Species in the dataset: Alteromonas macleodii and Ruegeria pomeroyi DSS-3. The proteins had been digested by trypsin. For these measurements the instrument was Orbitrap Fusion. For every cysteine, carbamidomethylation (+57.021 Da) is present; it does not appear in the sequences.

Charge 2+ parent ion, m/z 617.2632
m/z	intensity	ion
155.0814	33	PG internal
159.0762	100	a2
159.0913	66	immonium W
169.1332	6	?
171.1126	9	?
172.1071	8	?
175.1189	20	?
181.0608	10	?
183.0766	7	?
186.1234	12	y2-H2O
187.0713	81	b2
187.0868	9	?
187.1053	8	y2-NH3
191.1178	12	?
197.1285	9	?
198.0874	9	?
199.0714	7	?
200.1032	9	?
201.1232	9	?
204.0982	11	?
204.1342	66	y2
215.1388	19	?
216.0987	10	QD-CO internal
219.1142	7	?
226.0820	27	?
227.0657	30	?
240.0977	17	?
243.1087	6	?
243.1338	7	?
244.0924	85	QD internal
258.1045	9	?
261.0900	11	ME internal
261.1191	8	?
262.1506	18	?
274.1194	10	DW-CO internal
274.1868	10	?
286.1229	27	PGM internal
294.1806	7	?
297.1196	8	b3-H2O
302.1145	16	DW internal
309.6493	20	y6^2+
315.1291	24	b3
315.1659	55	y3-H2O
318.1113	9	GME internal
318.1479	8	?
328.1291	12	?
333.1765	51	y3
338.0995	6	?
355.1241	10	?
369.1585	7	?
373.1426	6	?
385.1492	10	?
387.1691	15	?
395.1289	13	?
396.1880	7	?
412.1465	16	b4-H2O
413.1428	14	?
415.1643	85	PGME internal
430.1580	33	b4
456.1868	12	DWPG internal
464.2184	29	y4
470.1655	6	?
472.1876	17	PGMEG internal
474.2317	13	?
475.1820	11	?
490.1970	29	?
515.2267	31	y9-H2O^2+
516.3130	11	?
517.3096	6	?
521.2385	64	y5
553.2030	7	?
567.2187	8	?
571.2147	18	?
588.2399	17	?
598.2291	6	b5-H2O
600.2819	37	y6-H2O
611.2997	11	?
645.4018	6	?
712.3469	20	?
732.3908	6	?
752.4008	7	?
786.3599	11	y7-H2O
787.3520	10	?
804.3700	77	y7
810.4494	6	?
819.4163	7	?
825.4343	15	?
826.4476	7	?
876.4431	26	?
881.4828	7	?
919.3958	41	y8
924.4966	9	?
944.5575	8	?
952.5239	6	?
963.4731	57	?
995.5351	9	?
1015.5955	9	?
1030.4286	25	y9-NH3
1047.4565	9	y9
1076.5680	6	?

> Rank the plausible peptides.
* GEQDWPGMEGK [confident]

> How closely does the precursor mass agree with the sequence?
theoretical_mz=617.2639; error=-1.1 ppm.

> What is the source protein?
Methionine--tRNA ligase (metG, Q5LTL1, Ruegeria pomeroyi), residues 246 to 256.

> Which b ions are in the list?
b2, b3 and b4.

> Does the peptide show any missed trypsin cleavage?
Missed sites: 0.